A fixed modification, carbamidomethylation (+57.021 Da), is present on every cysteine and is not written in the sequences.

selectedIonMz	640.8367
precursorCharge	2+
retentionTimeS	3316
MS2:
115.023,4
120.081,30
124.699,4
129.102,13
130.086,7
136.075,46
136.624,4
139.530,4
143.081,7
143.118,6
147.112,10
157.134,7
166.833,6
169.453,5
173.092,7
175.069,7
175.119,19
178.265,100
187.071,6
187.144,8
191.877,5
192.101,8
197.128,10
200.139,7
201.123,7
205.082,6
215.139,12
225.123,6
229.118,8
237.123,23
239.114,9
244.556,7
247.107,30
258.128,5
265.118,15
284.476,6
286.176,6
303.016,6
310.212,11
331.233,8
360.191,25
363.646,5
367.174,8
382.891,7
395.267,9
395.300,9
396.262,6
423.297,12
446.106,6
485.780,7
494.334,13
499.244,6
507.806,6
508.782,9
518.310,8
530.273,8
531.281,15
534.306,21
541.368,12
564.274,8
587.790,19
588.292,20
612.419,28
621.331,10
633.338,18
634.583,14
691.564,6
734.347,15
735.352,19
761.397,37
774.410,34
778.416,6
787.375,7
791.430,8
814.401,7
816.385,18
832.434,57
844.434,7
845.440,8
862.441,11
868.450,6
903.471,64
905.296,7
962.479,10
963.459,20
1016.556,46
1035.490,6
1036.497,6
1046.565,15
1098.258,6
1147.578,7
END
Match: YTLAAQDLVMR (firm)
Modified residues: none; Theoretical neutral mass: 1279.6595 Da; Error: -0.5 ppm; Share of listed intensity explained: 32%; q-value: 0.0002; From protein: Protein phosphatase, Mg2+/Mn2+ dependent 1H (PPM1H, A0A096MW02)
Fragment matches:
Imm-Y 136.075
y1 175.119
a2 237.123
b2-H2O 247.107
b2 265.118
internal-TLA 286.176
b3-H2O 360.191
y9^2+ 508.782
y4 518.310
y5 633.338
y6 761.397
y7 832.434
y8 903.471
y9 1016.556

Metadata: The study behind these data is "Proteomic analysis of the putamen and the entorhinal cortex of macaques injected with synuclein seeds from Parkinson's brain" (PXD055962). The sample: organism: Papio (baboon). Digest: trypsin. MS/MS on Orbitrap Fusion Lumos, fragmentation by HCD.